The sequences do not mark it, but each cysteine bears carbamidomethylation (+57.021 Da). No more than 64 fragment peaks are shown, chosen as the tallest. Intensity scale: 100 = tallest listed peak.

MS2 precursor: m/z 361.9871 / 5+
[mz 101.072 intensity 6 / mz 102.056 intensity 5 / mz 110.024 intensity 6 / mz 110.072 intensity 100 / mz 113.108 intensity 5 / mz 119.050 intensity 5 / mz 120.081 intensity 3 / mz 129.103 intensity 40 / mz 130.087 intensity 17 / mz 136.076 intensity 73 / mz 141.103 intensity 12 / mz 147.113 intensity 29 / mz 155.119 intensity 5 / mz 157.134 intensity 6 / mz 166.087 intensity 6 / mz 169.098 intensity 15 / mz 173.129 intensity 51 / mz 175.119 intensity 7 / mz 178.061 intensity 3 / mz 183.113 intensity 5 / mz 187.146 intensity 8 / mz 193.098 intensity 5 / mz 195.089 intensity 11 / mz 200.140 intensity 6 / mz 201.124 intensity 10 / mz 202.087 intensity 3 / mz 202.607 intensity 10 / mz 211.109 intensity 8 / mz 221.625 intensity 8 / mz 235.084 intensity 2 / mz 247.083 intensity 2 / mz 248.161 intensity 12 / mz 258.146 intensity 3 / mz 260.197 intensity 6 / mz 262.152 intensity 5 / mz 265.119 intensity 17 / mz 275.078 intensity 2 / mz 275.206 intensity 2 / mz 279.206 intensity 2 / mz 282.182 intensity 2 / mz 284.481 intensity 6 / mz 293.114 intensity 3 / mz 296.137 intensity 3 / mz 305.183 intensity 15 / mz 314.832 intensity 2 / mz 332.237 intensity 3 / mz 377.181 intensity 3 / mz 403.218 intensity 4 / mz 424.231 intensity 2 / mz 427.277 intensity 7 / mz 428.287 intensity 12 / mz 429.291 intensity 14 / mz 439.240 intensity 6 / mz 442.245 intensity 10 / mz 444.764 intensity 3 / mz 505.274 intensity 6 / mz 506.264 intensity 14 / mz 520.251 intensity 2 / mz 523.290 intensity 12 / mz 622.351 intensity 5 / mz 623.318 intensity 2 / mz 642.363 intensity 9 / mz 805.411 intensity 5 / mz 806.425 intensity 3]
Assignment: NLNGHTINHYSIHGTK
Match confidence: 99%
Mods: none | Bonds covered: 8 of 15 | From protein: Methionine aminopeptidase 2 (B7H23.090, Q7S7L7) | Taxon: Neurospora crassa | Order taken from the database: N1-H5, T6-N8, S11-I12
Peak identities: 147.113: y1, 248.161: y2, 305.183: y3, 442.245: y4, 221.625: y4(2+), 642.363: y6, 805.411: y7, 403.218: y7(2+), 314.832: y8(3+), 424.231: y11(3+), 520.251: b14(3+), 129.103: y1-H2O, 130.087: y1-NH3, 211.109: b2-NH3, 200.140: a2, 173.129: int(SI-CO), 183.113: int(SI-H2O), 195.089: int(GH), 201.124: int(SI), 296.137: int(GHT), 110.072: imm. H, 136.076: imm. Y

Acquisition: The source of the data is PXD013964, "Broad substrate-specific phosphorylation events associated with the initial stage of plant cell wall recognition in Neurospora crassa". The origin of the sample is Neurospora crassa. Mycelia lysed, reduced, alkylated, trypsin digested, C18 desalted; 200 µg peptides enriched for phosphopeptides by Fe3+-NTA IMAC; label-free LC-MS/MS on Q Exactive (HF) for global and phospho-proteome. Protease: trypsin.